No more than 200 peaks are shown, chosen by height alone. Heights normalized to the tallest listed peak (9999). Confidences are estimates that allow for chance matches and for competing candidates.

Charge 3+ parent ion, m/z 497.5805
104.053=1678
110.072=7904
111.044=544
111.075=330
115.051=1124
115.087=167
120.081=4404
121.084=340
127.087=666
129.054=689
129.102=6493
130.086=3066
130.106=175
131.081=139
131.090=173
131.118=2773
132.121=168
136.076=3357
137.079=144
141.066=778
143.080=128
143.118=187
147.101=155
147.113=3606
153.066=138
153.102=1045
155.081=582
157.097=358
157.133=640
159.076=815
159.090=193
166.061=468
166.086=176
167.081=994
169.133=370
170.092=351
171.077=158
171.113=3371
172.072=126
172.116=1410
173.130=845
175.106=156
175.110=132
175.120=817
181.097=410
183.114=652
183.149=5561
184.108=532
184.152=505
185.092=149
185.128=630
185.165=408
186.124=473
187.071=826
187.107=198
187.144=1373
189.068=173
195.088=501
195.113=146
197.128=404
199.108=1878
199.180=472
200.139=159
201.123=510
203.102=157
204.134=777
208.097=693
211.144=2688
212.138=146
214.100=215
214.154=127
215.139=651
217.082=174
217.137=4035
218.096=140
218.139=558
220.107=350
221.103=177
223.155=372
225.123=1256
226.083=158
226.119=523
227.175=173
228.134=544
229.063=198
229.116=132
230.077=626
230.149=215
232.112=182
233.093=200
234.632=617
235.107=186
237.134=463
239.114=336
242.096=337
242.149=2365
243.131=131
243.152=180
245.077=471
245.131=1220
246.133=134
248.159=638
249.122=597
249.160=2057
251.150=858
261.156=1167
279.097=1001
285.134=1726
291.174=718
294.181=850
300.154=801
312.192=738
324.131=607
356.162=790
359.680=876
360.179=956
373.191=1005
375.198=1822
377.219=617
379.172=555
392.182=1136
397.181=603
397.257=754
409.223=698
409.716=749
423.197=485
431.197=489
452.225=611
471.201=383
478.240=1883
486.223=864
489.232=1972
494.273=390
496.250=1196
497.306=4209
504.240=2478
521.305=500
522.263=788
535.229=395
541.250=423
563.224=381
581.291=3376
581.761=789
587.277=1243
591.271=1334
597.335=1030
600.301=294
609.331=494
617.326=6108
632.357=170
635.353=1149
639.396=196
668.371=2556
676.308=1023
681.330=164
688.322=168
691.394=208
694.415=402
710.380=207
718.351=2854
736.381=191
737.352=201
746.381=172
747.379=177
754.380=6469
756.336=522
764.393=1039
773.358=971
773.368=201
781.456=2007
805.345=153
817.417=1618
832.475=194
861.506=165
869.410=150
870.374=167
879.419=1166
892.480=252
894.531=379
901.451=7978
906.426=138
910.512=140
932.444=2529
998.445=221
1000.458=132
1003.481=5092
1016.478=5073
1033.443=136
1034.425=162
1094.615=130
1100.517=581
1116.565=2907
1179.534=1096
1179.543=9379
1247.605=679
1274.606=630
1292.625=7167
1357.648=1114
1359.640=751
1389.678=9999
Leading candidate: TPLYDFHLENGGK 99%
PTMs: none; Precursor error: -0.3 ppm; Share of listed intensity explained: 52%; Backbone bonds with an ion: 12 of 12; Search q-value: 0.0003; Protein match: Aminomethyltransferase (NEMVEDRAFT_v1g137645, A7SY95); Position in protein: 4-16; Residues the ladder does not order: none
Fragment annotation:
imm H 110.072
imm H isotope 111.075
GG internal 115.051
imm F 120.081
imm F isotope 121.084
y1-H2O 129.102
y1-NH3 130.086
y1-H2O isotope 130.106
y3 2+ 131.081
y1-NH3 isotope 131.090
imm Y 136.076
imm Y isotope 137.079
y1 147.113
a2 171.113
NG internal 172.072
b2-H2O 181.097
PL-CO internal 183.149
PL-CO internal isotope 184.152
y2-H2O 186.124
y2-NH3 187.107
b2 199.108
y2 204.134
PL internal 211.144
HL-CO internal 223.155
HL internal 251.150
y3 261.156
YD internal 279.097
FH internal 285.134
b3-H2O 294.181
b3 312.192
y4 375.198
LYD internal 392.182
PLYD internal 489.232
y5 504.240
YDFH internal 563.224
y10-NH3 2+ 581.761
y6-NH3 600.301
y6 617.326
b6 737.352
y7 754.380
PLYDFH internal 773.358
y8 901.451
y9 1016.478
y10 1179.543
y11-H2O 1274.606
y11 1292.625
y12 1389.678

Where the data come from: The material is from Nematostella vectensis. The protease here was trypsin. Acquisition was done on Q Exactive. Fragment peaks have been charge-reduced to 1+ wherever their charge could be determined.